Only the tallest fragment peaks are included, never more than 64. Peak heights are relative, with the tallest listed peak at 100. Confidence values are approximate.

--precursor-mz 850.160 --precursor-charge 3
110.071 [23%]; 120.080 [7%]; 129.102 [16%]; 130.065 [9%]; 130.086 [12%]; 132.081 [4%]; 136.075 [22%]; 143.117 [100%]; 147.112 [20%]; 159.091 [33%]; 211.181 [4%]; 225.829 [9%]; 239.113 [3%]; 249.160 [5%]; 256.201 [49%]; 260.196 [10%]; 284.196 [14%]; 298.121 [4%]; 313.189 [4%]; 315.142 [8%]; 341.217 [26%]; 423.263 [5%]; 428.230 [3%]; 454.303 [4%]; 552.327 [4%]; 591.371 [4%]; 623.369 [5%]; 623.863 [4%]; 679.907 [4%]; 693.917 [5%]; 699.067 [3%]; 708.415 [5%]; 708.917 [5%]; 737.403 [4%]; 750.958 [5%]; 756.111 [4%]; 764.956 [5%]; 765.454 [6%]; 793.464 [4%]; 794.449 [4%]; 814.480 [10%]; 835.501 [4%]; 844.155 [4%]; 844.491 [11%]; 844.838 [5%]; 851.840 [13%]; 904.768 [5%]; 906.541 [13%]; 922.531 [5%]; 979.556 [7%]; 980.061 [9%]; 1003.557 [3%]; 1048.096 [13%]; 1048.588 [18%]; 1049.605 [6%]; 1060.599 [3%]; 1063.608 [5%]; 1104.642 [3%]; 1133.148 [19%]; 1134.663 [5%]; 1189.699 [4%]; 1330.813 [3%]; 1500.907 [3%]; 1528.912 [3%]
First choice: [Carbamidomethyl]-LLGIHTQTRPVIIQALWQYIK
Est. probability: 0.85
Other possibilities: another sequence or form [0.15]
PTMs: carbamidomethylation on the N-terminus
Chemical formula: C120H194N32O29
Calculated mass: 2547.4689 Da
Share of listed intensity explained: 72%
Bond coverage: 11 of 20
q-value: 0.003
Protein: SWI/SNF-related matrix-associated actin-dependent regulator of chromatin subfamily D member 1 (SMARCD1, Q96GM5)
Protein positions: 304-324
Organism: Homo sapiens
Residues whose order the peaks leave open: T6-I12, I13-Q14, A15-L16, W17-Q18
Peaks accounted for:
110.071 [23%] imm H; 120.080 [7%] unassigned; 129.102 [16%] y1-H2O; 130.065 [9%] unassigned; 130.086 [12%] y1-NH3; 132.081 [4%] unassigned; 136.075 [22%] imm Y; 143.117 [100%] a1; 147.112 [20%] y1; 159.091 [33%] imm W; 211.181 [4%] unassigned; 225.829 [9%] unassigned; 239.113 [3%] int(HT); 249.160 [5%] unassigned; 256.201 [49%] a2; 260.196 [10%] y2; 284.196 [14%] b2; 298.121 [4%] unassigned; 313.189 [4%] int(IQA); 315.142 [8%] unassigned; 341.217 [26%] b3; 423.263 [5%] y3; 428.230 [3%] int(LWQ); 454.303 [4%] b4; 552.327 [4%] unassigned; 591.371 [4%] b5; 623.369 [5%] unassigned; 623.863 [4%] unassigned; 679.907 [4%] unassigned; 693.917 [5%] b12++; 699.067 [3%] unassigned; 708.415 [5%] unassigned; 708.917 [5%] unassigned; 737.403 [4%] y5; 750.958 [5%] unassigned; 756.111 [4%] unassigned; 764.956 [5%] unassigned; 765.454 [6%] unassigned; 793.464 [4%] y20+++; 794.449 [4%] unassigned; 814.480 [10%] b14++; 835.501 [4%] unassigned; 844.155 [4%] parent-H2O+++; 844.491 [11%] parent-NH3+++; 844.838 [5%] unassigned; 851.840 [13%] unassigned; 904.768 [5%] unassigned; 906.541 [13%] b16++; 922.531 [5%] unassigned; 979.556 [7%] y16++; 980.061 [9%] y16++ isotope; 1003.557 [3%] unassigned; 1048.096 [13%] y17++; 1048.588 [18%] unassigned; 1049.605 [6%] unassigned; 1060.599 [3%] b9-NH3; 1063.608 [5%] b18++; 1104.642 [3%] y18++; 1133.148 [19%] y19++; 1134.663 [5%] unassigned; 1189.699 [4%] y20++; 1330.813 [3%] unassigned; 1500.907 [3%] unassigned; 1528.912 [3%] unassigned

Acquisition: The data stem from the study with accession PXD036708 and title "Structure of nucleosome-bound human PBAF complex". In terms of species, the sample is from Homo sapiens. Recorded for this sample: strain: Expi293F; material: purified recombinant PBAF complex bound to acetylated nucleosome; treatment: DSS cross-linking with ADP-BeF3. The digestion used trypsin. Fragmentation was carried out by HCD, with Q Exactive as the instrument.